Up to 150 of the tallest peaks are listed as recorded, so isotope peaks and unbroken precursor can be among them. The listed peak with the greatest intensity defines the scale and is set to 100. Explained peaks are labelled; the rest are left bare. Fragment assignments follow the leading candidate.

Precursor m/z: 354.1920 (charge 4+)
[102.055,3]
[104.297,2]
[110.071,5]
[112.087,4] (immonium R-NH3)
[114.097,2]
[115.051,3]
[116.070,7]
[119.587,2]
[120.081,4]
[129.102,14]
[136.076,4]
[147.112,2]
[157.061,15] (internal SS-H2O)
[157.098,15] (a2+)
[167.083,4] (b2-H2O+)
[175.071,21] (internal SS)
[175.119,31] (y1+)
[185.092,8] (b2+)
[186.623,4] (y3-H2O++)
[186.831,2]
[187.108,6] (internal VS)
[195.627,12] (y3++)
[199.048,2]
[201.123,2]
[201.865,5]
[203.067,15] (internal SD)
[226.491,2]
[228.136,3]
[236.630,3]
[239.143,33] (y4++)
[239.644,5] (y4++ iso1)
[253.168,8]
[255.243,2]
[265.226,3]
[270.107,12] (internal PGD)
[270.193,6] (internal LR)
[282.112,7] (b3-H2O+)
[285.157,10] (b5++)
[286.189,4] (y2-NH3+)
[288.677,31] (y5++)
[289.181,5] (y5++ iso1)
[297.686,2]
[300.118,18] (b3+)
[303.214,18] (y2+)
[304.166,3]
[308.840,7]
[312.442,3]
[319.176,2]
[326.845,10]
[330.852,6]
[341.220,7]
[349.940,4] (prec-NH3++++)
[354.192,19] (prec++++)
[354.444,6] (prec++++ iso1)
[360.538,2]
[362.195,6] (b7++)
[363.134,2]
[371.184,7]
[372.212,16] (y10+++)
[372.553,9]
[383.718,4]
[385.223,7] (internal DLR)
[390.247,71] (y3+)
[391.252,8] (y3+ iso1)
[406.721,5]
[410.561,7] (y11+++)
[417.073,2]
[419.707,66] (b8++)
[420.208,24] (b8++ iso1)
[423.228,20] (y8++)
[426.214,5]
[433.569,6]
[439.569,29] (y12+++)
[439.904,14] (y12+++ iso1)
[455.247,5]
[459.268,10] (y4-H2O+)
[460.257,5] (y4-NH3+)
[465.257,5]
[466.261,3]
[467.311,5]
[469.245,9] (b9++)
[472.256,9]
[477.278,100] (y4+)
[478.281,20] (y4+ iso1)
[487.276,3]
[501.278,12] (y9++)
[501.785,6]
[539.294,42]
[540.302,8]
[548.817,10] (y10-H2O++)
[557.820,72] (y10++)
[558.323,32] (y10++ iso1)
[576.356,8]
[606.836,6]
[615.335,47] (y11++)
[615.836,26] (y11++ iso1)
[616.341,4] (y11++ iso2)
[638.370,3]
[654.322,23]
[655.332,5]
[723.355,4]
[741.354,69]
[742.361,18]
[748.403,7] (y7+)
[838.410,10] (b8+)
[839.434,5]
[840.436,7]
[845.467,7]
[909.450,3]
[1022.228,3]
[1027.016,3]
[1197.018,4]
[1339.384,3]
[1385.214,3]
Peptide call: PSDLRPGDVSSKR - almost certain
Modified residues: none
Elemental formula: C58H100N20O21
Cleavages seen: 12 of 12
Protein: Caldesmon (CALD1, Q05682)
Order not fixed by the main ion series: none

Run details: The sample was sourced from Homo sapiens. Cleaved with trypsin. Fragmented using HCD.